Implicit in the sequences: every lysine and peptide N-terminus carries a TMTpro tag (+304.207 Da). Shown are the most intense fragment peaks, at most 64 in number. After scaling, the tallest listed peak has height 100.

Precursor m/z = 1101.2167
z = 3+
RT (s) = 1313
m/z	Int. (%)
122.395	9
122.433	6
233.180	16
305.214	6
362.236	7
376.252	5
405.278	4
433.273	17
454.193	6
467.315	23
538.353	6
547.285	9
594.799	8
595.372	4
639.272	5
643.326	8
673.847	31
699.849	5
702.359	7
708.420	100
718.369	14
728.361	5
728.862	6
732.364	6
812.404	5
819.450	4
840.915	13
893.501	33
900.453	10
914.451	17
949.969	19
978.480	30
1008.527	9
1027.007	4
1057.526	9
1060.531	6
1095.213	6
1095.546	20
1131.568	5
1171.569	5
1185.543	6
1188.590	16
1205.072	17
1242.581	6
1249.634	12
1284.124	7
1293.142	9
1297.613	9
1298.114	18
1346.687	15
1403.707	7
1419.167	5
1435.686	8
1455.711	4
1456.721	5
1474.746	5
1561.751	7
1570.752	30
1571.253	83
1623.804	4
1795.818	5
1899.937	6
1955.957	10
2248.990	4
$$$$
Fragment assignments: none made
Best candidate: no reliable match
Observed mass: 3300.628 Da

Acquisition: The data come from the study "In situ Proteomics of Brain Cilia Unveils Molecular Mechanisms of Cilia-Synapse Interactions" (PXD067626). The analysed material came from Mus musculus. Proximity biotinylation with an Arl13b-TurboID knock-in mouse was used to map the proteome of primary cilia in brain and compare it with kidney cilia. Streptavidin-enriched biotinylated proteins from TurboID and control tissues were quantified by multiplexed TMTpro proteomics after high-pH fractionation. Sample conditions: extract: streptavidin-enriched biotinylated proteins; fraction: fraction 4. The digest was prepared with trypsin. These are HCD spectra.